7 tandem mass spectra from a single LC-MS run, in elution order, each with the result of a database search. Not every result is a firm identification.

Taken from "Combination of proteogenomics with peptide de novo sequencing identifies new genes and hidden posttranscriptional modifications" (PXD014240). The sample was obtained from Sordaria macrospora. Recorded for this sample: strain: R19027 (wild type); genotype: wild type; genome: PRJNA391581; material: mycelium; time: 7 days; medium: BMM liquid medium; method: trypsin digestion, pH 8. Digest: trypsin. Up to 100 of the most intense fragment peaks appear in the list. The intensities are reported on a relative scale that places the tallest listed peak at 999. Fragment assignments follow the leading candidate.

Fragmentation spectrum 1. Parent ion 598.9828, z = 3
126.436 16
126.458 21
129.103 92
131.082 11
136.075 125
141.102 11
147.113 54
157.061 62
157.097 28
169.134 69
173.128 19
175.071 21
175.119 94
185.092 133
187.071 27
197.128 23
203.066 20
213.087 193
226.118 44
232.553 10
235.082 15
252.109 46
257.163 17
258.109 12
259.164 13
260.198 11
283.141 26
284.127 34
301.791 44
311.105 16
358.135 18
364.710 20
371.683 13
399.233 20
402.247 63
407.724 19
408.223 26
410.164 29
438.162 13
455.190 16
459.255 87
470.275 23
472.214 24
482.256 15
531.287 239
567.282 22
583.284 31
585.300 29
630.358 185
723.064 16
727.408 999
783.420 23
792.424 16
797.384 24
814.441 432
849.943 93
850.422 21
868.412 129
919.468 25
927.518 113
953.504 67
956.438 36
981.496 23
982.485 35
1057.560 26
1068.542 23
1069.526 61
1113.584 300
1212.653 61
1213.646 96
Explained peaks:
- int(VG-28), 129.10
- int(VG), 157.10
- int(PV-28), 169.13
- y1, 175.12
- a2, 185.09
- int(DA), 187.07
- int(PV), 197.13
- b2, 213.09
- y2-17, 257.16
- int(EQ), 258.11
- b6-18^2+, 283.14
- b3, 284.13
- int(DAGN), 358.14
- int(GNKV), 399.23
- y3, 402.25
- y7^2+, 407.72
- b5-17, 438.16
- b5, 455.19
- b10-18^2+, 482.26
- y4, 531.29
- b6, 583.28
- y5, 630.36
- y6, 727.41
- y15-17^2+, 783.42
- y7, 814.44
- b9, 868.41
- y8, 927.52
- a10, 953.50
- b10, 981.50
- b11, 1068.54
- y10, 1113.58
- y11, 1212.65
Peptide call: PDAGNKVGEISPVEQVR (confidence 0.99)
Modifications: none; Formula: C76H127N23O27; Precursor mass error: -0.3 ppm; Cleavages seen: 12 of 16; Protein match: Peptidase A1 domain-containing protein (SMACR_07843, A0A8S8ZLD4); Residues: 468-484; Measured neutral mass: 1793.927 Da

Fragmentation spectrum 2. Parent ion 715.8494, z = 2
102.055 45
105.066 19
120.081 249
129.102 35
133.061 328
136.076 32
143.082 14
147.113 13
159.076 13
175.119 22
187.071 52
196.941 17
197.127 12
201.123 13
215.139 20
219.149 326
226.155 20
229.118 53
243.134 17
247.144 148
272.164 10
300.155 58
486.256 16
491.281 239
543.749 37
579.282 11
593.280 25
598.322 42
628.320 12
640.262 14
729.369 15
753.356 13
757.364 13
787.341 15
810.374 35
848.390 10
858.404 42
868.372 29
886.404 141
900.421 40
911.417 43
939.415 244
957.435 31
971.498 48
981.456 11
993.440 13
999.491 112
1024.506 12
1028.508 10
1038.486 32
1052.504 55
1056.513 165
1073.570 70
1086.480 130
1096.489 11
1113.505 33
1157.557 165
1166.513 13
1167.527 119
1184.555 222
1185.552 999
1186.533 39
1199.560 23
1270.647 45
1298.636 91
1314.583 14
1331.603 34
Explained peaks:
- immonium E, 102.06
- immonium F, 120.08
- y1, 133.06
- int(GE-28), 159.08
- int(GE), 187.07
- int(EL-28), 215.14
- a2, 219.15
- y2-17, 229.12
- int(EL), 243.13
- b2, 247.14
- int(ELG), 300.16
- b11^2+, 593.28
- b6, 628.32
- a7, 729.37
- b7, 757.36
- a8, 858.40
- b8, 886.40
- a9, 971.50
- b9, 999.49
- a10, 1028.51
- b10, 1056.51
- y10-17, 1096.49
- y10, 1113.51
- a11, 1157.56
- y11, 1184.56
- b11, 1185.55
- a12, 1270.65
- b12, 1298.64
- y12-17, 1314.58
Peptide call: VFAD(-18.01)GREELGEIN (confidence 0.75) or another sequence or form (confidence 0.25)
Measured neutral mass: 1429.684 Da

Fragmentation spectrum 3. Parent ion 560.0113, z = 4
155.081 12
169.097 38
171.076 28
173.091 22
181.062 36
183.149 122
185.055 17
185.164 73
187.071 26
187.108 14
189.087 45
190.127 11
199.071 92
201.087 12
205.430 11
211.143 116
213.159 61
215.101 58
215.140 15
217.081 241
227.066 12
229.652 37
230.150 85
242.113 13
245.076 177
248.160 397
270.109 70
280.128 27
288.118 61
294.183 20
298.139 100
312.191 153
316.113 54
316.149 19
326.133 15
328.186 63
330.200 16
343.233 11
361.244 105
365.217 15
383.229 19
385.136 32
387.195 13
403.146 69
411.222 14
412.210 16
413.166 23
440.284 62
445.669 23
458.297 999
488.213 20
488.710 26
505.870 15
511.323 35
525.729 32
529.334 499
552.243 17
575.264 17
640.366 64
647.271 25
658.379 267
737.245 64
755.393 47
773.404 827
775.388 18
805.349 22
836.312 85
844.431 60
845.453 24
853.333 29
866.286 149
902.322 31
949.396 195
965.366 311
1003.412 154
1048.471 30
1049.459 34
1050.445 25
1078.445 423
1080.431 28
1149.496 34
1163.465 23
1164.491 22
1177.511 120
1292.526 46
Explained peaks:
- int(TA-18), 155.08
- int(AP), 169.10
- int(TA), 173.09
- int(PL-28), 183.15
- int(VL-28), 185.16
- int(AD), 187.07
- int(DV-28), 187.11
- int(DT-28), 189.09
- int(DT-18), 199.07
- int(EA), 201.09
- int(PL), 211.14
- int(VL), 213.16
- int(DV), 215.10
- int(LT), 215.14
- int(DT), 217.08
- int(DE-18), 227.07
- y4^2+, 229.65
- y2-18, 230.15
- int(DE), 245.08
- y2, 248.16
- int(DTA-18), 270.11
- int(EAP-18), 280.13
- int(DTA), 288.12
- int(PLT-18), 294.18
- int(EAP), 298.14
- int(PLT), 312.19
- int(ADE), 316.11
- int(VDT), 316.15
- int(DVL), 328.19
- y3-18, 343.23
- y3, 361.24
- int(APLT), 383.23
- int(DTAD), 403.15
- int(EAPL), 411.22
- int(DEAP), 413.17
- y4-18, 440.28
- y4, 458.30
- y5-18, 511.32
- y5, 529.33
- y6-18, 640.37
- y6, 658.38
- y7-18, 755.39
- y7, 773.40
- b4, 866.29
- b5, 965.37
- a6, 1050.45
- b6, 1078.45
- b7, 1177.51
Peptide call: RWC(+305.07)DVLVDTADEAPLTK (confidence 0.85) or another sequence or form (confidence 0.15)
Modifications: glutathionylation on C3; Formula: C94H149N25O34S2; Precursor mass error: +0.9 ppm; Cleavages seen: 10 of 16; Protein match: Fruit body lectin homologue (tap1, Q50IV4); Residues: 75-91; Measured neutral mass: 2236.016 Da

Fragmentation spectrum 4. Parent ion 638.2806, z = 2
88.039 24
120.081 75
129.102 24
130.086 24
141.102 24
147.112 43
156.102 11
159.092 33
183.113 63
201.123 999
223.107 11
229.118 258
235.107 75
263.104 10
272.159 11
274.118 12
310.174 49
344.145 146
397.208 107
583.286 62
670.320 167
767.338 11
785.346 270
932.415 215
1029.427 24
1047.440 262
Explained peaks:
- a1, 88.04
- immonium F, 120.08
- y1-18, 129.10
- y1-17, 130.09
- y1, 147.11
- immonium W, 159.09
- a2, 201.12
- b2, 229.12
- int(DF-28), 235.11
- int(DF), 263.10
- int(SW), 274.12
- y2, 310.17
- b3, 344.15
- y3, 397.21
- y4, 583.29
- y5, 670.32
- y6-18, 767.34
- y6, 785.35
- y7, 932.42
- y8-18, 1029.43
- y8, 1047.44
Peptide call: DLDFN(+0.98)SWSYK (confidence 0.99)
Modifications: deamidation on N5; Formula: C59H78N12O20; Precursor mass error: +0.9 ppm; Cleavages seen: 8 of 9; Protein match: Leukotriene A-4 hydrolase homolog (SMACR_09169, A0A8S9A0X3); Residues: 160-169; Measured neutral mass: 1274.547 Da

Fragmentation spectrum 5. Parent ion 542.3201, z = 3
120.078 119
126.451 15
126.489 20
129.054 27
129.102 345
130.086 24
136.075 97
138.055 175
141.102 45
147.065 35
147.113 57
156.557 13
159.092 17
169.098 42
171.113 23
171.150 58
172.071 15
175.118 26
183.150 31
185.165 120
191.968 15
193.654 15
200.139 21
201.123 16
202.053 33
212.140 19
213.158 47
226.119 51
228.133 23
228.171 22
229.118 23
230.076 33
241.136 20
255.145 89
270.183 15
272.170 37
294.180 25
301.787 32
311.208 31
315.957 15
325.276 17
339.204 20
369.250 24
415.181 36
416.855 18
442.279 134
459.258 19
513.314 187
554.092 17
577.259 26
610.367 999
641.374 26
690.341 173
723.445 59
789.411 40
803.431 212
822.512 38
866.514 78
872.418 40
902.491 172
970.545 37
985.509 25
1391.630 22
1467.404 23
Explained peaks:
- immonium F, 120.08
- int(PA-28), 141.10
- int(PA), 169.10
- int(GI), 171.11
- y1, 175.12
- int(IV-28), 185.17
- int(DI-28), 201.12
- int(IV), 213.16
- int(PAG), 226.12
- int(DI), 229.12
- y2-17, 255.15
- y2, 272.17
- int(DADI), 415.18
- y4, 442.28
- y5, 513.31
- b5, 577.26
- y6, 610.37
- b6, 690.34
- y7, 723.45
- b7, 803.43
- y8, 822.51
- b8, 902.49
Peptide call: FKDADIIVIPAGIPR (confidence 0.99)
Modifications: none; Formula: C76H125N19O20; Precursor mass error: +2.2 ppm; Cleavages seen: 9 of 14; Protein match: Malate dehydrogenase (SMACR_07106, A0A8S8ZPP0); Residues: 68-82; Measured neutral mass: 1623.938 Da

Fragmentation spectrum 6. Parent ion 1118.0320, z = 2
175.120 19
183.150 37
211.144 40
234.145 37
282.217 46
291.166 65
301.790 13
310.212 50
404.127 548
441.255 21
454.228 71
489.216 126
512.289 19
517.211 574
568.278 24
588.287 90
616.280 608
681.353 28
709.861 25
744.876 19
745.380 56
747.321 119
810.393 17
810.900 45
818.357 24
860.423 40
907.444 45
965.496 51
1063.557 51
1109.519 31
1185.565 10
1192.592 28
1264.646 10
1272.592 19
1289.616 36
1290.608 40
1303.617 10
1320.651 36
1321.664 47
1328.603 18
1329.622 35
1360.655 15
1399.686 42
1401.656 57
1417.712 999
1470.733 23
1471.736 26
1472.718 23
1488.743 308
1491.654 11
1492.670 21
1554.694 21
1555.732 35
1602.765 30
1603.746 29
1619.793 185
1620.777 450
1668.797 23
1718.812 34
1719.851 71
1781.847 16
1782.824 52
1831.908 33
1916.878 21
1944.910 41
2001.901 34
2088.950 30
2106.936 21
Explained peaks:
- int(PL-28), 183.15
- int(PL), 211.14
- y2, 234.15
- y3, 291.17
- int(PLV), 310.21
- b3, 404.13
- int(PLVM), 441.26
- y4, 454.23
- a4, 489.22
- int(PLVMA), 512.29
- b4, 517.21
- y5, 568.28
- y10-17^2+, 588.29
- b5, 616.28
- y6, 681.35
- y14^2+, 744.88
- b6, 747.32
- y7, 810.39
- b7, 818.36
- y8, 907.44
- y9, 1063.56
- prec-17^2+, 1109.52
- y10, 1192.59
- y12-17, 1303.62
- y12, 1320.65
- y12 M+1, 1321.66
- b12, 1328.60
- y13-18, 1399.69
- y13, 1417.71
- y14-18, 1470.73
- y14-17, 1471.74
- y14, 1488.74
- b14, 1554.69
- y15-17, 1602.77
- y15, 1619.79
- b16, 1781.85
- y17, 1831.91
- b17, 1944.91
- b18, 2001.90
- b19, 2088.95
Peptide call: C(+39.99)YPLVMAPGAERPELNYGSK (confidence 0.70) or another sequence or form (confidence 0.30)
Measured neutral mass: 2234.049 Da

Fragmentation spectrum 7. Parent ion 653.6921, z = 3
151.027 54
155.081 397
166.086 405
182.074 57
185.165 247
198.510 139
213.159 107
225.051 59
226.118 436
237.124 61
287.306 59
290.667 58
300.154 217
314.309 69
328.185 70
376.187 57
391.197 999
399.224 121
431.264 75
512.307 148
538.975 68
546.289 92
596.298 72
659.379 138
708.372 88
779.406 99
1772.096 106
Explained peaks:
- int(PG), 155.08
- y1, 166.09
- a2, 185.17
- b2, 213.16
- int(PGA), 226.12
- y2, 237.12
- int(LDA), 300.15
- b3, 328.19
- y4, 391.20
- b4, 399.22
- b5, 512.31
- b6, 659.38
Peptide call: VLDALFPSVQGGTVAIPGAF (confidence 0.90)
Modifications: none; Formula: C92H143N21O26; Precursor mass error: +1.6 ppm; Cleavages seen: 8 of 19; Protein match: V-type proton ATPase catalytic subunit A (SMACR_07533, A0A8S8ZUJ3); Residues: 452-471; Measured neutral mass: 1958.054 Da